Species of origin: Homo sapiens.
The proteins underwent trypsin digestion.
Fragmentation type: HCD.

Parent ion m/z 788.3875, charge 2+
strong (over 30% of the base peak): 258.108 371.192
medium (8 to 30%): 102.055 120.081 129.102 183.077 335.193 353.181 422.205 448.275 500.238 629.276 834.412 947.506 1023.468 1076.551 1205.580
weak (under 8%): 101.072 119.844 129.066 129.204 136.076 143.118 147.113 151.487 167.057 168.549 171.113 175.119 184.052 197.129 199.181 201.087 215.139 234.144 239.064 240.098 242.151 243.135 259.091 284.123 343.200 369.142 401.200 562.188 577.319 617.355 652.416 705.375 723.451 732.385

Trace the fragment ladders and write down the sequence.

Converting the precursor at m/z 788.3875 (2+) to neutral mass gives 1574.760 Da.

y ions: C-terminus first, starting mass water plus a proton (19.018):
y1 147.113: +128.095 = K
y2 234.144: +87.031 = S
y3 335.193: +101.049 = T
y4 448.275: +113.082 = L/I
y5 577.319: +129.044 = E
y6 705.375: +128.056 = Q
y7 834.412: +129.037 = E
y8 947.506: +113.094 = L/I
y9 1076.551: +129.045 = E
y10 1205.580: +129.029 = E
Gap from the last y ion to MH+: 370.19 = residues left unassigned

With a proton (1.007) as the starting point, the b ladder from the N-terminus reads:
b2 201.087: +200.080 = possibly A + E
b3 258.108: +57.021 = G
b4 371.192: +113.084 = L/I
b5 500.238: +129.046 = E
b6 629.276: +129.038 = E

From these steps alone: (200.080 Da)GLEELEQELTSK. Read L as L or I.

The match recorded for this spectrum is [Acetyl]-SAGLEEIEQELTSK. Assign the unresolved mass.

The gap of 200.080 is [Acetyl]-SA, calculated 200.080.
Calculated mass 1574.768 Da; observed 1574.760 Da.

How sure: high
Peaks accounted for: [(101.07, "imm(Q)"), (102.06, "a1"), (129.07, "AG internal"), (129.10, "y1-18"), (143.12, "GL-28 internal"), (147.11, "y1"), (171.11, "GL internal"), (183.08, "b2-18"), (197.13, "LT-18 internal"), (201.09, "b2"), (215.14, "LT internal"), (234.14, "y2"), (240.10, "b3-18"), (242.15, "AGL internal"), (243.14, "LE internal"), (258.11, "b3"), (259.09, "EE internal"), (335.19, "y3"), (343.20, "a4"), (353.18, "b4-18"), (371.19, "b4"), (448.28, "y4"), (500.24, "b5"), (577.32, "y5"), (629.28, "b6"), (705.38, "y6"), (834.41, "y7"), (947.51, "y8"), (1076.55, "y9"), (1205.58, "y10")]